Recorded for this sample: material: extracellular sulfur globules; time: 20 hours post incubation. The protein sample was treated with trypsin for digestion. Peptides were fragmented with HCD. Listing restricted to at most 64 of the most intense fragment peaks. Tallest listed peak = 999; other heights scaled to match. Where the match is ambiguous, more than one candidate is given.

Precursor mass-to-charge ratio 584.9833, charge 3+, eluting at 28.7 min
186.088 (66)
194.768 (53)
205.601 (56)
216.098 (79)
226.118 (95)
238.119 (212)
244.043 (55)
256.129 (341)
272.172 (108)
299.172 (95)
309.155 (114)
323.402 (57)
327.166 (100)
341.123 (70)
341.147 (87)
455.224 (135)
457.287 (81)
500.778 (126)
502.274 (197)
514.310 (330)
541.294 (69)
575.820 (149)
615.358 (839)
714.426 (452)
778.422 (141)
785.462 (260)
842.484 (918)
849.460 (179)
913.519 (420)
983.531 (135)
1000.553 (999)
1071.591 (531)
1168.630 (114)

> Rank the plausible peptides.
1. SLGQGAAPASAGAVTGGKPR, probability 99%

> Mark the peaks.
1000.553 y11
842.484 y9
615.358 y6
1071.591 y12
714.426 y7
913.519 y10
256.129 internal PAS
514.310 y5
785.462 y8
238.119 internal PAS-H2O
575.820 y13-H2O(2+)
983.531 y11-NH3
455.224 internal PASAGA
500.778 y11(2+)
272.172 y2
327.166 internal APAS
299.172 internal LGQ
457.287 y4
216.098 internal SAG
186.088 internal GQ

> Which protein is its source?
Cytochrome b6-f complex iron-sulfur subunit (petC, Q9F722), residues 15 to 34.

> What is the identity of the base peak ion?
That's y11 at m/z 1000.553, in other words the last 11 residues (SAGAVTGGKPR), charge 1+.

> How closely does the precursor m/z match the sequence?
+0.1 ppm, based on a calculated m/z of 584.9832.